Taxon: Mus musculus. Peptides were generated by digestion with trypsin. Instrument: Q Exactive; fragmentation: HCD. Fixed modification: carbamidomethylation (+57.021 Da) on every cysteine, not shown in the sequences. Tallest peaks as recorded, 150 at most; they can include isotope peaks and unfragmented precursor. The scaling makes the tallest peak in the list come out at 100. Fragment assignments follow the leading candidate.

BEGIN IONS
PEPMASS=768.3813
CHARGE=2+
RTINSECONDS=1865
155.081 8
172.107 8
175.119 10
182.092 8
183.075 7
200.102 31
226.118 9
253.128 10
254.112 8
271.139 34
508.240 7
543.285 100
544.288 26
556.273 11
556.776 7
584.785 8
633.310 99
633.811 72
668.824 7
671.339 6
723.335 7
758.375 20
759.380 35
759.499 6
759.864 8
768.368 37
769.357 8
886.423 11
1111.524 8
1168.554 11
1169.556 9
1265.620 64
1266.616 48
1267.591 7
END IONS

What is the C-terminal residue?
Arginine (R).

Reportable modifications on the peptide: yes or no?
Nope.

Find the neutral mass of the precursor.
The calculation (m/z − 1.00728) × 2 returns 1534.748 Da.

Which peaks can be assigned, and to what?
155.081: internal PG
172.107: a2
175.119: y1
182.092: b2-H2O
183.075: b2-NH3
200.102: b2
226.118: internal PQ
253.128: b3-H2O
254.112: b3-NH3
271.139: b3
543.285: y5
544.288: y5 isotope
556.273: y10++
556.776: y10++ isotope
584.785: y11++
633.310: y12++
633.811: y12++ isotope
668.824: y13++
671.339: y6
758.375: y7
759.380: prec-H2O++
759.864: prec-NH3++
886.423: y8
1111.524: y10
1168.554: y11
1169.556: y11 isotope
1265.620: y12
1266.616: y12 isotope

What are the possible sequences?
QAAPGPQQSQPPSSR (99%)